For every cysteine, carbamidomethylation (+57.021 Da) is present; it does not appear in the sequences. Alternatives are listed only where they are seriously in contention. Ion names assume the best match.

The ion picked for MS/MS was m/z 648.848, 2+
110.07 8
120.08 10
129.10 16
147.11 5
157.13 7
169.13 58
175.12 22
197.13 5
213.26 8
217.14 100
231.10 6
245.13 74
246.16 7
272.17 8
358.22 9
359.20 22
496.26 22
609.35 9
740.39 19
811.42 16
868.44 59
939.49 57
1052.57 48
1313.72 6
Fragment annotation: [(175.12, "y1"), (272.17, "y2"), (359.20, "y3"), (496.26, "y4"), (609.35, "y5"), (740.39, "y6"), (811.42, "y7"), (868.44, "y8"), (939.49, "y9"), (1052.57, "y10"), (245.13, "b2"), (358.22, "b3"), (217.14, "a2"), (110.07, "Imm-H")]
Best candidate: IMLAGAMIHSPR
Chance of being right: 99%
Mods: none
Formula: C56H97N17O14S2
Explained intensity: 79%
Precursor neutral mass: 1295.681 Da

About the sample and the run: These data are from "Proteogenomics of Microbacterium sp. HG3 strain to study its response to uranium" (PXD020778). Source organism: Microbacterium sp. The study examines the proteome of Microbacterium sp. HG3 exposed to 10 µM uranyl nitrate compared with unexposed control cultures. Samples were taken 30 min, 4 h and 24 h after exposure, and spectra were searched against a protein database derived from the strain's complete genome. Sample details: strain: HG3. Proteins were subjected to digestion with trypsin. Source instrument: Q Exactive HF.